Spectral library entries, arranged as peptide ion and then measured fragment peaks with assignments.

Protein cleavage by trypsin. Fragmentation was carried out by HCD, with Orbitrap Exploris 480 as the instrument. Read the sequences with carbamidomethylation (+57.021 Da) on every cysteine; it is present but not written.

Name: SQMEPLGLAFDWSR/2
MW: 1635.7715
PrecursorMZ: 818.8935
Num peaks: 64
110.070 18
115.086 11
120.080 80 immonium F
129.101 43
130.085 9
136.075 85
143.080 8
143.116 15
147.112 25
159.075 9
159.091 29 immonium W
169.097 11
169.132 9
171.111 13
171.149 8
173.128 12
175.118 35 y1
181.060 9
183.148 35
185.127 9
185.163 9
187.143 11
197.127 16
199.070 9 b2-NH3
199.107 8
199.179 9
200.138 27
201.122 20
211.143 22
212.102 8
213.086 9
213.159 14
215.138 17
216.096 91 b2
226.117 18
227.101 9
228.133 21
229.115 9
243.133 11
249.158 8
258.107 9
261.089 14
265.117 9
268.165 9 PLG internal
276.164 16
347.133 19 b3
448.225 23 y3
581.302 8 y10^2
710.322 8 y5
781.361 14 y6
802.395 23
894.436 9 y7
900.423 11
951.455 24 y8
1028.512 10
1063.508 11
1064.530 14 y9
1124.637 12
1161.595 100 y10
1199.613 8
1200.607 13
1290.645 21 y11
1291.627 8
1421.659 23 y12
Match confidence: 0.99

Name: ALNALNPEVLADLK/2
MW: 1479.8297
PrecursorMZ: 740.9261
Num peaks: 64
110.071 27
115.086 11
120.080 72
129.101 76 y1-H2O
130.085 18 y1-NH3
133.042 12
136.075 65
143.117 42
147.112 38 y1
157.133 59 a2
158.091 21
159.091 22
169.096 13
169.132 21
171.111 24
173.128 14
175.118 31
183.148 13
185.127 54 b2
185.164 14
186.086 36
187.106 23
197.127 18
199.180 12
201.122 25
211.143 12
212.102 14
213.085 12
213.158 15
215.139 11
217.136 20
227.101 22
228.133 29
229.117 16
242.149 13
244.092 11
244.164 19
254.148 14
258.107 15
260.195 24 y2
299.169 100 b3
326.170 19 PEV internal
342.211 12 a4
343.197 11
370.207 54 b4
432.196 18
438.270 17
446.258 16 y4
553.296 13
559.341 25 y5
625.317 23 PEVLAD internal
658.407 13 y6
795.373 12
825.431 12
830.448 34
834.359 14
884.504 98 y8
905.387 18
998.544 50 y9
1023.494 16
1033.447 15
1073.545 12
1111.636 25 y10
1180.440 16
Match confidence: 0.99

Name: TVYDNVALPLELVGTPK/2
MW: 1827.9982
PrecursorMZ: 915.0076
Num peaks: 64
110.071 11
120.080 38
129.102 46 y1-H2O
136.075 72 immonium Y
143.118 10
147.113 17 y1
157.134 11
159.091 12
169.133 10
171.113 12
173.128 66 a2
175.119 22
183.149 15
197.128 12
201.123 58 b2
211.144 17
212.103 11
213.159 10
215.139 29
218.095 10
226.118 13
227.103 12
228.135 11
229.119 10
242.149 11
243.134 12
244.093 11
244.164 25 y2
246.091 13
263.070 18
279.098 11
329.144 12 DNV internal
340.190 17
359.172 13
376.152 35
384.223 11 y4-H2O
393.137 28 YDN internal
402.234 15 y4
453.268 15 LPLE internal
492.205 12 VYDN internal
501.285 24
542.330 19
575.245 13 b5-H2O
576.233 12 b5-NH3
614.384 11 y6
647.295 12
675.300 12 b6-NH3
710.398 11
729.369 17
786.392 54
901.423 15
953.565 100 y9
955.555 11
1002.469 19
1066.657 36 y10
1073.495 21
1137.687 73 y11
1144.538 22
1177.490 18
1243.608 12
1290.580 13
1340.643 18
1356.697 11
1465.811 11 y14
Match confidence: 0.99

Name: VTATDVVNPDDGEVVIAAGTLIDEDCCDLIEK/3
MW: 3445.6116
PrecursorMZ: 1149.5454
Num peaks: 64
129.101 22 y1-H2O
130.086 14 y1-NH3
147.112 34 y1
185.128 12 IA internal
201.122 16 b2
254.148 22 b3-H2O
258.143 34 y2-H2O
276.154 48 y2
283.138 12
389.161 11
389.236 31 y3
396.222 11
470.221 22 b5-H2O
486.254 11
488.231 38 b5
502.320 17 y4
514.174 25 PDDGE internal
559.308 11 a6
569.289 31 b6-H2O
587.299 56 b6
613.238 24 PDDGEV internal
617.348 12 y5
628.214 14
657.294 13
668.360 19 b7-H2O
686.368 34 b7
706.826 34
712.308 29
727.283 21
756.361 39
777.391 11
783.389 15 b8-NH3
800.409 55 b8
812.901 18
825.393 19
826.357 29
827.344 12
848.420 12
896.430 17
908.253 16
925.423 13
937.404 28 y7
939.429 18
967.468 11
1010.476 11
1052.430 28 y8
1064.990 22
1096.989 47
1107.521 12
1181.471 34 y9
1182.456 16
1296.502 100 y10
1313.577 48 b13
1409.585 92 y11
1412.635 48 b14
1511.714 27 b15
1522.667 24 y12
1623.718 14 y13
1624.734 16 y13+i
1662.730 12 y14-H2O
1680.746 35 y14
1751.780 17 y15
1804.790 10 y16-H2O
1822.821 14 y16
Match confidence: 0.99

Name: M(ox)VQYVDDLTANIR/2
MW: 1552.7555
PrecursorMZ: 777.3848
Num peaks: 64
110.070 40
120.080 100
129.101 78
130.085 18
136.075 83 immonium Y
143.117 18
147.112 29
155.116 27
157.132 17
159.091 17
171.148 24
173.127 21
175.118 56 y1
185.127 25
185.163 15
197.126 21
199.143 16
200.138 21
201.122 23
215.138 31
219.114 90 a2
226.117 19
228.132 24
229.116 21
242.148 20
243.131 24
247.108 41 b2
264.133 16
267.147 60
268.164 28 LTA-H2O internal
272.159 28
279.132 57
286.174 27 LTA internal
292.126 18
295.142 31
311.170 23 b3-CH4SO
313.185 20
357.248 42
375.166 50 b3
385.243 88
557.244 15
574.327 20 y5
687.410 27 y6
728.436 57
732.346 15
799.471 67
800.484 21
802.439 31 y7
804.438 25
898.542 76
917.469 86 y8
997.620 14
1016.529 78 y9
1018.517 22
1054.634 39
1073.602 16
1083.601 15
1179.589 85 y10
1183.677 23
1188.640 14
1259.673 28
1290.625 31 y11-NH3
1307.652 45 y11
1312.710 16
Match confidence: 0.99

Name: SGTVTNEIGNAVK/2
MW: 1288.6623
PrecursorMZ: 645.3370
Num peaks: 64
110.070 40
115.086 10
120.080 28
129.101 100 y1-H2O
130.085 27 y1-NH3
136.075 61
143.081 9
143.117 13
147.112 53 y1
155.117 9
157.132 21
159.075 9
159.091 11
159.111 23
171.112 10
171.148 12
173.128 26
175.118 31
183.112 11
185.092 9
185.128 21
185.164 35
186.121 9
187.107 10
187.143 14
197.127 10
199.143 11
200.102 19
200.137 15
201.086 9
201.122 24
213.085 19
213.158 39
215.138 16
216.097 27
218.148 20
226.116 9
228.096 37 b3-H2O
230.112 22
240.132 9
246.107 36 b3
246.179 10 y2
272.162 10
299.135 11
299.169 19
327.168 14 b4-H2O
345.135 10
478.266 10
488.281 29 y5
601.367 21 y6
611.258 11
628.340 9
675.293 11
730.405 14 y7
758.333 14
790.383 10
818.427 11
844.448 31 y8
945.495 67 y9
976.476 9
1012.421 10
1044.561 14 y10
1047.519 10
1076.468 12
Match confidence: 0.99